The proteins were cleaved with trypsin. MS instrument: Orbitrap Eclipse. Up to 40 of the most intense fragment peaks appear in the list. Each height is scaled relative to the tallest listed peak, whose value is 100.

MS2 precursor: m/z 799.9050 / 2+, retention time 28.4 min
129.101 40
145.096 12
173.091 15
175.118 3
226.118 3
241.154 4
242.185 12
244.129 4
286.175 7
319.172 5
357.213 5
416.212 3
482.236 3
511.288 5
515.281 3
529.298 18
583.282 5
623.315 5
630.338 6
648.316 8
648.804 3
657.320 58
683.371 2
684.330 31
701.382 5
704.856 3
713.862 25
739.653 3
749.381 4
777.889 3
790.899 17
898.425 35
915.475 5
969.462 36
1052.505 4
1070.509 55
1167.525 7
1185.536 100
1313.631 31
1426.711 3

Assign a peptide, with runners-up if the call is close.
#1 TAIKDTAVDTTYGSR [0.99]

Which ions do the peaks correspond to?
a2 = 145.096, b2 = 173.091, y1 = 175.118, IK internal = 242.185, KD internal = 244.129, b3 = 286.175, y3 = 319.172, IKD internal = 357.213, KDTA internal = 416.212, y4 = 482.236, b5-H2O = 511.288, b5 = 529.298, y5 = 583.282, y12-H2O 2+ = 648.316, y12-NH3 2+ = 648.804, y12 2+ = 657.320, b7-H2O = 683.371, y6 = 684.330, b7 = 701.382, y13-H2O 2+ = 704.856, y13 2+ = 713.862, y14 2+ = 749.381, parent-H2O 2+ = 790.899, y8 = 898.425, b9 = 915.475, y9 = 969.462, y10-H2O = 1052.505, y10 = 1070.509, y11-H2O = 1167.525, y11 = 1185.536, y12 = 1313.631, y13 = 1426.711

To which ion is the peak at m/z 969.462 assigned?
m/z 969.462 corresponds to y9, i.e. the last 9 residues (AVDTTYGSR), charge 1+.

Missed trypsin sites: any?
1 altogether: after K4.

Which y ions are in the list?
y1, y3, y4, y5, y6, y8, y9, y10, y11, y12, y13 and y14.